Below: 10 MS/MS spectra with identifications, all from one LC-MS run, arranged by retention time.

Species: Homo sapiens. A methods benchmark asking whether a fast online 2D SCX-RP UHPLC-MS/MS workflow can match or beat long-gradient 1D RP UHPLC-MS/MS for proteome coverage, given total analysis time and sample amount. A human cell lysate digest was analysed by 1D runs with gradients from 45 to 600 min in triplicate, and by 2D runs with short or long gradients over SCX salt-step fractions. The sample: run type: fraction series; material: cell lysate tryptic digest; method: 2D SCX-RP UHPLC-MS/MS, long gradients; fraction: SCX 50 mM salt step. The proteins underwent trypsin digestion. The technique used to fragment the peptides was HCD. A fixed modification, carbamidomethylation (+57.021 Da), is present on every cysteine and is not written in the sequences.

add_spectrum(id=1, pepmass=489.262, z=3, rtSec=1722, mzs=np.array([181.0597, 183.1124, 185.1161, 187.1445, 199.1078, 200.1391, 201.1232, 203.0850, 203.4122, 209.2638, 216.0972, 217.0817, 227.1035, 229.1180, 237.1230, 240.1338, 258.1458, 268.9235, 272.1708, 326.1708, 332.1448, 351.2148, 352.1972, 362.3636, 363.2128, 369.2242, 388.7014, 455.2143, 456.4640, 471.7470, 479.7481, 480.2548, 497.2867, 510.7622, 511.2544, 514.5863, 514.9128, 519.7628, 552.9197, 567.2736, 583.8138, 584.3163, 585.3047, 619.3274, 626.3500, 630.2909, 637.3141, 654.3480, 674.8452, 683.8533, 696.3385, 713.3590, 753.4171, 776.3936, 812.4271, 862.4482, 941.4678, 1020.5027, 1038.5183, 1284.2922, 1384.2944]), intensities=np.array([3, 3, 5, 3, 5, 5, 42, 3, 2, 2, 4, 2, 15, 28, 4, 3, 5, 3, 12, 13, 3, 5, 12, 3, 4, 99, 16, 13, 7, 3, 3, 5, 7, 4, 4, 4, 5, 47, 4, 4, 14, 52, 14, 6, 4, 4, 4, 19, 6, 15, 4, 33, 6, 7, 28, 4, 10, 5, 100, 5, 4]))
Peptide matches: {"VEAKPEVQ[+0.9840]SQPPR": "very strong, 98%"}
Share of listed intensity explained: 84%
Protein match: Ras GTPase-activating protein-binding protein 2 (G3BP2, Q9UN86)
Marked peaks:
y9	1038.52
y3	369.22
y5	584.32
y9++	519.76
a2	201.12
y6	713.36
b2	229.12
y7	812.43
b6	654.35
y12++	683.85
internal-PE	227.10
y10++	583.81
internal-PEV	326.17
internal-PEVQ[+0.9840]	455.21
y3-NH3	352.20
y2	272.17
y8	941.47
y4	497.29
b7	753.42
y12-H2O++	674.85
y11++	619.33
y3-H2O	351.21
internal-PE-CO	199.11
y9-H2O	1020.50
internal-AK	200.14
y3++	185.12
y4-NH3	480.25
y9-H2O++	510.76
b6-NH3	637.31
internal-SQ	216.10
y6-NH3	696.34
a6	626.35
y9-NH3++	511.25
internal-Q[+0.9840]S	217.08

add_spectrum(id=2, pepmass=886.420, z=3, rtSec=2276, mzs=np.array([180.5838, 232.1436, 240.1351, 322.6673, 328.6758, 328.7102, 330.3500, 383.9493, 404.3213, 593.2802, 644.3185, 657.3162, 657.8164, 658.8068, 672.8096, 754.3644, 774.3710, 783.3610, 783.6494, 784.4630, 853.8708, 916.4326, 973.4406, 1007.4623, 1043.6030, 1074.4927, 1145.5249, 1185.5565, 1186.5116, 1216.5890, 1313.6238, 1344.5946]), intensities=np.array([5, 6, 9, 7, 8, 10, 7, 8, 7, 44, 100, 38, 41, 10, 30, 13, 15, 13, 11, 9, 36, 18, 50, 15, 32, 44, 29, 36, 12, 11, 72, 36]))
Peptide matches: {"RKSEDGTPAEDGTPAATGGSQPPSMGR": "strong, 90%"}
Share of listed intensity explained: 72%
Protein match: Myb-binding protein 1A (MYBBP1A, Q9BQG0)
Marked peaks:
y6	644.32
y14	1313.62
y10	973.44
y11	1074.49
y14++ 13C	657.82
y14++	657.32
b13	1344.59
b13++	672.81
y12	1145.52
y9	916.43
b7	774.37
b21++	1007.46
y7-H2O	754.36
b16-H2O++	783.36
b11	1186.51
y13	1216.59
internal-PAA	240.14
y6++	322.67
y2	232.14

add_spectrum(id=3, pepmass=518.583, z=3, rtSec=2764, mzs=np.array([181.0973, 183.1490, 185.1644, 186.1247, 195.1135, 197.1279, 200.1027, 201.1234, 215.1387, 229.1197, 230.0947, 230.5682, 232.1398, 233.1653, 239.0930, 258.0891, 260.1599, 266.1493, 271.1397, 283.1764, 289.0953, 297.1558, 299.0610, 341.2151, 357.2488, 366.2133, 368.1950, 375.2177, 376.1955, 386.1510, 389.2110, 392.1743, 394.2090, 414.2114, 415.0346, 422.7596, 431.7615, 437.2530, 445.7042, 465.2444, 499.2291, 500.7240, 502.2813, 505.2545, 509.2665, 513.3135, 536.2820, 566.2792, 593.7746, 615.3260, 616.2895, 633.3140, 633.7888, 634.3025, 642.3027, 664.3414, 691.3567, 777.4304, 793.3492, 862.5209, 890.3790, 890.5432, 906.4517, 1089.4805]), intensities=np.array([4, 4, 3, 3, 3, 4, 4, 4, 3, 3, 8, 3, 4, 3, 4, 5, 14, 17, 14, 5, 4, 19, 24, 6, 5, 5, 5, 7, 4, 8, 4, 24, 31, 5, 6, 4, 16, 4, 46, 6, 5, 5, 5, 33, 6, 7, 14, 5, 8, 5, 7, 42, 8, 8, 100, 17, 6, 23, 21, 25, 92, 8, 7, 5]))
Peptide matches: {"AAQPPAQPCQLCGR": "very strong, 99%"}
Share of listed intensity explained: 57%
Protein match: Zinc finger protein 428 (ZNF428, Q96B54)
Marked peaks:
y11++	642.30
y7++	445.70
y5	633.31
y4	505.25
internal-AQPP	394.21
y3	392.17
y6	793.35
internal-AQP	297.16
internal-PPA	266.15
b7	664.34
b3	271.14
b6	536.28
internal-QPC	386.15
y11-NH3++	633.79
y10++	593.77
internal-PC-CO	230.09
y5-NH3	616.29
b5	465.24
internal-PC	258.09
b4	368.20
internal-PCQL	499.23
y9	1089.48
internal-CQ	289.10
internal-AQ	200.10
y2	232.14
a5	437.25
internal-PP	195.11

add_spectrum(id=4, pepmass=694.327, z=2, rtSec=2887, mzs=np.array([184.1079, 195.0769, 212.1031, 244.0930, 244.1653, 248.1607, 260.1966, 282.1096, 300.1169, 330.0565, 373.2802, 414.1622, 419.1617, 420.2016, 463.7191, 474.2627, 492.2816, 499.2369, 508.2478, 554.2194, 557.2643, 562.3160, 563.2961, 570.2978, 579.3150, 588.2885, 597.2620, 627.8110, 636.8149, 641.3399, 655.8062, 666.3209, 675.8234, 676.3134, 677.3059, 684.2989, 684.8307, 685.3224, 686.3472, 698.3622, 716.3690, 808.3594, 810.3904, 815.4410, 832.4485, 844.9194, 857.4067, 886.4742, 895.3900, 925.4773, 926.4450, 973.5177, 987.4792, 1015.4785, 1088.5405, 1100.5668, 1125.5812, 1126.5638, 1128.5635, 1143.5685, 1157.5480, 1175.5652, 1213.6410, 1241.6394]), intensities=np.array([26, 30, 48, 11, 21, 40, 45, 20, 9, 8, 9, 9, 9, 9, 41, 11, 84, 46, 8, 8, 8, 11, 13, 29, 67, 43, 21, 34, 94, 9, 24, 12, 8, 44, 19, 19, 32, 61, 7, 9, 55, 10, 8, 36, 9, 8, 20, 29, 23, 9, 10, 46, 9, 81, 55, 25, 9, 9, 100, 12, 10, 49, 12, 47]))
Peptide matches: {"NPSDSAVHSPFTK with an M+1 precursor": "strong, 90%"}
Share of listed intensity explained: 53%
Protein match: Ubiquitin-associated protein 2-like (UBAP2L, Q14157)
Marked peaks:
y12++	636.81
y4	492.28
y5	579.32
parent-NH3++	685.32
y6	716.37
y10	1088.54
y11	1175.57
b2	212.10
y9	973.52
y11++	588.29
y2	248.16
y7	815.44
y12-H2O++	627.81
parent-H2O++	684.83
b2-NH3	195.08
y8	886.47
a2	184.11
b9	895.39
b3-NH3	282.11
b8	808.36
internal-PSD	300.12
y6-H2O	698.36
b4	414.16
b6-H2O	554.22

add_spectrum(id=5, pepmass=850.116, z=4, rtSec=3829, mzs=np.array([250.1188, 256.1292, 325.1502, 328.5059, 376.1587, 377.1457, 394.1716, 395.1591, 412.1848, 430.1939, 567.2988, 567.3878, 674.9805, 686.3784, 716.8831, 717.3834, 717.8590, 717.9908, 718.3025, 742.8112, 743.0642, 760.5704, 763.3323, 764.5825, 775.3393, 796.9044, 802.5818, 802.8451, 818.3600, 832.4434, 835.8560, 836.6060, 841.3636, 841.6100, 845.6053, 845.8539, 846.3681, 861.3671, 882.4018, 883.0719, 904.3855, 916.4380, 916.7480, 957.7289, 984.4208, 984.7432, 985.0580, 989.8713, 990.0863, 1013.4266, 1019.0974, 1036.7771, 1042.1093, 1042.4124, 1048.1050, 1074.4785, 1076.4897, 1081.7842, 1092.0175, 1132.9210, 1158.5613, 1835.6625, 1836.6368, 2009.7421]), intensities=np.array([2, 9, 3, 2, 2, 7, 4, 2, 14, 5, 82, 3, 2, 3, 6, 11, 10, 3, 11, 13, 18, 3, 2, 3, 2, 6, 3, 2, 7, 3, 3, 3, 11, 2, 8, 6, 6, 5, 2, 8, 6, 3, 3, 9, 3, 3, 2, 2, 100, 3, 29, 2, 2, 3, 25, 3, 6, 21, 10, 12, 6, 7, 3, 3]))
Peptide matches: {"GPTSSPCEEEGDEGEEDRTSDLRDEASSVTR": "strong, 90%"}
Share of listed intensity explained: 65%
Protein match: Zinc finger CCCH domain-containing protein 18 (ZC3H18, Q86VM9)
Marked peaks:
y26+++	990.09
y10++	567.30
y27+++	1019.10
y28+++	1048.11
y29+++	1081.78
b5-H2O	412.18
b21++	1132.92
b3	256.13
y25+++	957.73
parent-H2O++++	845.61
y22+++	818.36
parent-NH3++++	845.85
y19++	1076.49
y24+++	904.39
y14++	796.90
b5	430.19
y23+++	861.37
y30++++	835.86
y19+++	717.99
b4-H2O	325.15
y21+++	775.34
y18+++	674.98

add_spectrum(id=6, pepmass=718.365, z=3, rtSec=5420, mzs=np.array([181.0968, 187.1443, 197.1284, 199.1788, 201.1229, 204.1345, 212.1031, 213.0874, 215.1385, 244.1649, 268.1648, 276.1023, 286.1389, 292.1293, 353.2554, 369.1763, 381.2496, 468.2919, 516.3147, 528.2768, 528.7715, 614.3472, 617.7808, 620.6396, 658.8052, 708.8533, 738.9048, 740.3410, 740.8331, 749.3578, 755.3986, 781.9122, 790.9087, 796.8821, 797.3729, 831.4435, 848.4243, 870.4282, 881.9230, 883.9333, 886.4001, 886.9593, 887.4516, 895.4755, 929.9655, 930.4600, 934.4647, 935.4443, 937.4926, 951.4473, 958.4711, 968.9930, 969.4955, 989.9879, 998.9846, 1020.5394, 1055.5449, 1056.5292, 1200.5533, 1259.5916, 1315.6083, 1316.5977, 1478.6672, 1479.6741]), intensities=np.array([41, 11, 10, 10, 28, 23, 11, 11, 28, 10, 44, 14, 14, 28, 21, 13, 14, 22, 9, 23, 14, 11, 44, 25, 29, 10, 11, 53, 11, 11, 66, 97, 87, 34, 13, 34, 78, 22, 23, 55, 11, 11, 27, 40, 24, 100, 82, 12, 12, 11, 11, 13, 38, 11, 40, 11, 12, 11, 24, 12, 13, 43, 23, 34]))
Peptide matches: {"[+43.0058]-LETADAPARLEYYENARK": "strong, 90%"}
Share of listed intensity explained: 22%
Protein match: Insulin receptor substrate 4 (IRS4, O14654)
Marked peaks:
y13++	790.91
y16++	934.46
y14++	848.42
y15++	883.93
y17++	998.98
b2	286.14
b3-H2O	369.18
y17-H2O++	989.99
b9-NH3	951.45

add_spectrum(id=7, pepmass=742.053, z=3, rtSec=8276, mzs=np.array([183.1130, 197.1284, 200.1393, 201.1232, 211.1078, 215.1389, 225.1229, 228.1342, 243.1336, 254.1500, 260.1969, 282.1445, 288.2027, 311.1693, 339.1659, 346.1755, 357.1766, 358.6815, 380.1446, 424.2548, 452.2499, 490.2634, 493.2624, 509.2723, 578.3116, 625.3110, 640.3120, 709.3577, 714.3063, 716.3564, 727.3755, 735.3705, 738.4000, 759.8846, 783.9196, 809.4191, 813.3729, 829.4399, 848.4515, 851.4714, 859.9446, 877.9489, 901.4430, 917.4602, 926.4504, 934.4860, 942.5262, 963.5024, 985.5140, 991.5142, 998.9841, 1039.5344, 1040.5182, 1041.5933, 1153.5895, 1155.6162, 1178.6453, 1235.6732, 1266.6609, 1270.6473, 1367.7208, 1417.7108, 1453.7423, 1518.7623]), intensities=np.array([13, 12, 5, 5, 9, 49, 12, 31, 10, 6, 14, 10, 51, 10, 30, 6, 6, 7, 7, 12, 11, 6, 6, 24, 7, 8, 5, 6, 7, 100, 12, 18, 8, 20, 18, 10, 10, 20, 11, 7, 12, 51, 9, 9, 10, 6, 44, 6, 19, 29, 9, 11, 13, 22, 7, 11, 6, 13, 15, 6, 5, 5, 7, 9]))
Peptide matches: {"ELGGLGMLSMGHVLIPQ[+0.9840]SDLR": "very strong, 99%"}
Share of listed intensity explained: 64%
Protein match: Pre-mRNA-processing-splicing factor 8 (PRPF8, Q6P2Q9)
Marked peaks:
y6	716.36
y16++	877.95
y2	288.20
a2	215.14
y8	942.53
internal-LGG	228.13
b4-H2O	339.17
y19++	991.51
b6-H2O	509.27
y9	1041.59
y7	829.44
y14++	783.92
y11	1235.67
internal-LS-H2O	183.11
b2-H2O	225.12
y13++	727.38
y20-NH3++	1039.53
b5-H2O	452.25
b2	243.13
b3-H2O	282.14
y6++	358.68
y13	1453.74
y10	1178.65
b4	357.18
y17++	934.49
y4	490.26
internal-LS	201.12
b7-H2O	640.31

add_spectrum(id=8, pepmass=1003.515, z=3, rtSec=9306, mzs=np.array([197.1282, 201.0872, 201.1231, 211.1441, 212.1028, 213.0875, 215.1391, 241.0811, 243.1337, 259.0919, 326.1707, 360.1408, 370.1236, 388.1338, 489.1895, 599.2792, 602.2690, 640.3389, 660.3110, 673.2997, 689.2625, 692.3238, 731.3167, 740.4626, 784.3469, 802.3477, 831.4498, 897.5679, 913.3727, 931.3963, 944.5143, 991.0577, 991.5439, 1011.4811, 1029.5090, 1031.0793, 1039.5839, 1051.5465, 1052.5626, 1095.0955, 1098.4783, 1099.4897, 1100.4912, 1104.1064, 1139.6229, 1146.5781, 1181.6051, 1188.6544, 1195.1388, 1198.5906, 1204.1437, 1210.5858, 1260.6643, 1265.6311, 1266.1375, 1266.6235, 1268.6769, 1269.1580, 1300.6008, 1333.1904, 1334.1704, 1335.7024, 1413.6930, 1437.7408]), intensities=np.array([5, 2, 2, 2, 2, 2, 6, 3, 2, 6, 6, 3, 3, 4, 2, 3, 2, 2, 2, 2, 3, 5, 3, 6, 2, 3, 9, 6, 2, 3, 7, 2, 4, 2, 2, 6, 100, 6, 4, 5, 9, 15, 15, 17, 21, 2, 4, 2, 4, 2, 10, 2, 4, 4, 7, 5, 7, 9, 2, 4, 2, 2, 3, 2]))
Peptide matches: {"LTEEEEAEPGTEVDLAVLADLALTPARR": "strong, 90%"}
Share of listed intensity explained: 62%
Protein match: Histone-lysine N-methyltransferase SETD1A (SETD1A, O15047)
Marked peaks:
y20++	1039.58
y22++	1139.62
y21++	1104.11
y23++	1204.14
y24++	1268.68
internal-EE	259.09
y14++	740.46
y8	897.57
b3-H2O	326.17
b2	215.14
y20-NH3++	1031.08
b2-H2O	197.13
y21-H2O++	1095.10
y25++	1333.19
internal-EEE	388.13
y23-H2O++	1195.14
b7	802.35
b8	931.40
internal-EE-H2O	241.08
internal-TEE	360.14
internal-EEE-H2O	370.12
b6	731.32
internal-EA	201.09
b5	602.27
b7-H2O	784.35
y19++	991.06
b8-H2O	913.37

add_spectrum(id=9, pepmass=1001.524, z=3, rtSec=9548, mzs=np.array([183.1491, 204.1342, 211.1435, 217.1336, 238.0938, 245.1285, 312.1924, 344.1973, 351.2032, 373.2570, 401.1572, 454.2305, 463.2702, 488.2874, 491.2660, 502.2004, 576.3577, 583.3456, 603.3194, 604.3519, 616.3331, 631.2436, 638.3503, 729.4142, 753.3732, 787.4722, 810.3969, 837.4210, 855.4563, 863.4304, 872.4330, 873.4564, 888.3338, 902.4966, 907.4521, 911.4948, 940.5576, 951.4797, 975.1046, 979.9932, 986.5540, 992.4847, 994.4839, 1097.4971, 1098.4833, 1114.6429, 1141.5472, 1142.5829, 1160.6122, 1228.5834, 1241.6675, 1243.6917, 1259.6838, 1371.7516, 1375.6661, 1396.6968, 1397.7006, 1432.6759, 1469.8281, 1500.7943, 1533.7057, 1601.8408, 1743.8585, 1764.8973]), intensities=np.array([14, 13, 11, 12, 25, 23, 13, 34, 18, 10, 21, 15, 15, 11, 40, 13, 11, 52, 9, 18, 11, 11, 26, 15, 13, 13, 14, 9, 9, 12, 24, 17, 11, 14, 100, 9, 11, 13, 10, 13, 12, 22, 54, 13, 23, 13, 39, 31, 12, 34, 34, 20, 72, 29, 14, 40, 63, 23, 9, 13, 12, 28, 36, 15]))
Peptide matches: {"KVDSSVLGSLSSVPLTGFSFSPGN[+0.9840]SSLFGK": "very strong, 99%"}
Share of listed intensity explained: 46%
Protein match: Nuclear pore complex protein Nup50 (NUP50, Q9UKX7)
Marked peaks:
y9	907.45
b13	1259.68
y10	994.48
y11	1141.55
y17	1743.86
y12	1228.58
b13-H2O	1241.67
y6	638.35
y17++	872.43
y14	1432.68
y3	351.20
b7	729.41
y9++	454.23
y13	1375.67
y8	810.40
y7	753.37
y2	204.13
internal-PLT	312.19
y17-H2O++	863.43
y15	1533.71
b10	986.55
b12	1160.61
b6	616.33
b2-NH3	211.14
b9-H2O	855.46
b15	1469.83

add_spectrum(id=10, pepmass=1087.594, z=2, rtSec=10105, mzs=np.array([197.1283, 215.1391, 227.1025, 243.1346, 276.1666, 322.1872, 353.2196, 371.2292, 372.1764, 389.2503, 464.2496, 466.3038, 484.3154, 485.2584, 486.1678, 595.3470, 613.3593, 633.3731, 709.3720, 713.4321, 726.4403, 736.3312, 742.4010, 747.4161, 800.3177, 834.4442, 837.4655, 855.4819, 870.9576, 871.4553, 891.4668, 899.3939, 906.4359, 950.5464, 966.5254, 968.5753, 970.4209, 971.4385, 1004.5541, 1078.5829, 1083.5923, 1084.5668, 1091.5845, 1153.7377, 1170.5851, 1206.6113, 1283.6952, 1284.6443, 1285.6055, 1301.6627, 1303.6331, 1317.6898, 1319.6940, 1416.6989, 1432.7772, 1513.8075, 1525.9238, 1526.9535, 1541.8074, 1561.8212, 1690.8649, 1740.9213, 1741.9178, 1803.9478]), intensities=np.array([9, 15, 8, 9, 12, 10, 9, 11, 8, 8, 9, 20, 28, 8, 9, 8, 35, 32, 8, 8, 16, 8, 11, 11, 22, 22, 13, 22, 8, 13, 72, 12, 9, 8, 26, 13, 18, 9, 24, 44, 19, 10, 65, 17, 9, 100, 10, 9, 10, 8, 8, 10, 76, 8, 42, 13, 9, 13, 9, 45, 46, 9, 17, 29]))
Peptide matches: {"EIKLEELIDSLGSNPFLTR": "very strong, 99%"}
Share of listed intensity explained: 73%
Protein match: HAUS augmin-like complex subunit 6 (HAUS6, Q7Z4H7)
Marked peaks:
y11	1206.61
y12	1319.69
y8	891.47
y10	1091.58
y15	1690.86
y14	1561.82
parent-H2O++	1078.58
y13	1432.78
b5	613.36
y5	633.37
y16	1803.95
b4	484.32
y17++	966.53
y9	1004.55
y7	834.44
b7	855.48
b4-H2O	466.30
b9	1083.59
a2	215.14
b8	968.58
b7-H2O	837.47
a14	1513.81
y2	276.17
y6	747.42
b6	742.40
b3	371.23
b14	1541.81
b3-H2O	353.22
b2	243.13
internal-LEEL	485.26
y3	389.25
b5-H2O	595.35
internal-LEE	372.18